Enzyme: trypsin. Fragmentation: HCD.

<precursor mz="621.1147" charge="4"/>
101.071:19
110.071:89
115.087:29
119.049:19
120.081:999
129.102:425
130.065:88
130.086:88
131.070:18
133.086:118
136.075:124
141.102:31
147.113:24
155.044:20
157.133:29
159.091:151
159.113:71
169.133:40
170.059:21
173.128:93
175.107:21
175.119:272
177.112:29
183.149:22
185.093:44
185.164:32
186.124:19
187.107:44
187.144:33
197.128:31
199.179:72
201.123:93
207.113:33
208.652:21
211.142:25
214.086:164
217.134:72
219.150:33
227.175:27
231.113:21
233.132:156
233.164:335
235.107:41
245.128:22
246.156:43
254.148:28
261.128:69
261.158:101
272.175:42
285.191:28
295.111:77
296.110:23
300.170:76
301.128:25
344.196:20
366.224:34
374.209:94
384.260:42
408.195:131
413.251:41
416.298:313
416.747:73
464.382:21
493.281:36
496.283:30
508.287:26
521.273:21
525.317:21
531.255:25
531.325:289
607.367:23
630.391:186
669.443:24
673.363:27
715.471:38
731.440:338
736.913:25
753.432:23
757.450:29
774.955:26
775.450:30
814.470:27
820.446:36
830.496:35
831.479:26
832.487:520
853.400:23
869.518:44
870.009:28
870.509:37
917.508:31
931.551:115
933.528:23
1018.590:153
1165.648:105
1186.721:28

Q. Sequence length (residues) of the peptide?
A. 21 residues long.

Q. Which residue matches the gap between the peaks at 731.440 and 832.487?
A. Taking the difference yields 101.047, in agreement with threonine (T), residue mass 101.048.

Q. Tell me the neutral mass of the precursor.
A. Take the m/z, subtract 1.00728, multiply what remains by 4, and you get 2480.430 Da.

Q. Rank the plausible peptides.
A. LFM(+15.99)ILWLKGVVFSVTTVDLKR [very high]

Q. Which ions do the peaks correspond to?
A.
imm F: 120.081
imm W: 159.091
internal SV-CO: 159.113
internal VT-CO: 173.128
y_1: 175.119
internal KG: 186.124
internal SV: 187.107
internal IL-CO: 199.179
internal VT: 201.123
internal FS-CO: 207.113
y_3++: 208.652
internal IL: 227.175
internal M(+15.99)I-CO: 233.132
a_2: 233.164
internal FS: 235.107
internal M(+15.99)I: 261.128
b_2: 261.158
internal LW-CO: 272.175
internal KGV: 285.191
internal FM(+15.99): 295.111
internal LW: 300.170
b_3-CH4SO: 344.196
y_6++: 366.224
internal M(+15.99)IL: 374.209
internal KGVV: 384.260
b_3: 408.195
internal ILW: 413.251
y_3: 416.298
y_7++: 416.747
a_4: 493.281
b_4: 521.273
y_4: 531.325
y_5: 630.391
y_6: 731.440
y_14++: 774.955
y_14++ M+1: 775.450
y_7-H2O: 814.470
b_6: 820.446
y_7: 832.487
b_16-H2O++: 917.508
y_8: 931.551
b_7: 933.528
y_9: 1018.590
y_10: 1165.648

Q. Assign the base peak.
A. m/z: 120.081 | Ion: imm F | Description: the immonium ion of phenylalanine

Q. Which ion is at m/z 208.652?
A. The identity of the m/z 208.652 peak is y_3++: the last 3 residues (LKR), charge 2+.

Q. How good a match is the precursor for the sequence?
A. The m/z should be 621.1130 in theory, so the error is +2.7 ppm.